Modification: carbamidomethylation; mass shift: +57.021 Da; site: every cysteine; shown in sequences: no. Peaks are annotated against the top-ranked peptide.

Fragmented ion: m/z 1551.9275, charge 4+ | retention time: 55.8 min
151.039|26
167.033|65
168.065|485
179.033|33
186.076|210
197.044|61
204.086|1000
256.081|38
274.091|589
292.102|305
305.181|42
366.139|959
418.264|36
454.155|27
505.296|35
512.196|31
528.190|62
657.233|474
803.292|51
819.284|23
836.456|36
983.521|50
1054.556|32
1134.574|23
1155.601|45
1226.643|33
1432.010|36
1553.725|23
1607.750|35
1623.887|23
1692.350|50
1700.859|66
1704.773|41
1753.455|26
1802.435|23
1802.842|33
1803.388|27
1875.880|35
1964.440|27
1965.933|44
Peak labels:
mz,ion
305.181,y3+ +GTK
418.264,y4+ +L
505.296,y5+ +S
836.456,y8+ +AM[Oxidation]L
983.521,y9+ +F
1054.556,y10+ +A
1155.601,y11+ +T
1226.643,y12+ +A
168.065,HexNAc-2H2O
186.076,HexNAc-H2O
204.086,HexNAc
274.091,NeuAc-H2O
292.102,NeuAc
366.139,HexHexNAc
512.196,HexHexNAcFuc
528.190,Hex2HexNAc
657.233,HexHexNAcNeuAc
1700.859,Y1++
1964.440,Y4++
Plausible peptides:
* QLAHQSN[Glycan:HexNAc5Hex6Fuc1NeuAc3]STNIFFSPVSIATAFAM[Oxidation]LSLGTK 0.90
Modified residues: an N-glycan of composition HexNAc5Hex6Fuc1NeuAc3 on N7 and oxidation on M24; Molecular formula: C258H411N45O127S; Calculated monoisotopic mass: 6203.6807 Da; Precursor error: +0.0 ppm; Intensity explained: 86%; Backbone bonds with an ion: 8 of 29; Neutral mass: 6203.681 Da

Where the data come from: Recorded for this sample: material: plasma. The sample was digested using trypsin. Method used for fragmentation: HCD.